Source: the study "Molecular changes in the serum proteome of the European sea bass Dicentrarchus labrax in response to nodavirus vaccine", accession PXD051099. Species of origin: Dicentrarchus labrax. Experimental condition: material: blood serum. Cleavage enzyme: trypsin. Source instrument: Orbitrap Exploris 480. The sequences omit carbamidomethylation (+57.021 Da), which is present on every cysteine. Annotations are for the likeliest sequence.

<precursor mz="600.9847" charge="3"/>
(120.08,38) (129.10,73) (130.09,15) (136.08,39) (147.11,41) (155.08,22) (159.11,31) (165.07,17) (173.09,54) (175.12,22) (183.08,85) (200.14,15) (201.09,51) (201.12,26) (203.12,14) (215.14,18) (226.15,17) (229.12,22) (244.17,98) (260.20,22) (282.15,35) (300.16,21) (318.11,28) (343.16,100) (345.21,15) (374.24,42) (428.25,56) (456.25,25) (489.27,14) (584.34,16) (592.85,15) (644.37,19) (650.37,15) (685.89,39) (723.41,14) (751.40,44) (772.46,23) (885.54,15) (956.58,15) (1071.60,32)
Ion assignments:
y1	147.11
y2	244.17
y3	345.21
y6	644.37
y7	772.46
y8	885.54
y9	956.58
y10	1071.60
y11 2+	592.85
y12 2+	650.37
y13 2+	685.89
y14 2+	751.40
b2	201.09
b3	300.16
y1-H2O	129.10
y1-NH3	130.09
y2-H2O	226.15
y11-NH3 2+	584.34
b2-H2O	183.08
b3-H2O	282.15
a2	173.09
internal KA	200.14
internal DI-CO	201.12
internal IT	215.14
internal DI	229.12
internal MAD	318.11
internal DALK	428.25
Putative IDs:
#1 [Acetyl]-ASVMADIDALKADITPK (prob. 90%)
Molecular formula: C78H133N19O27S | Monoisotopic mass: 1799.9339 Da | Precursor mass error: -0.9 ppm | Bonds covered: 13 of 16 | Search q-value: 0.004 | Source protein: Apolipoprotein A-I (LOC127362115, A0A8P4GDQ8) | Organism: Dicentrarchus labrax | Measured neutral mass: 1799.932 Da | Order not fixed by the main ion series: A1-S2, A12-I14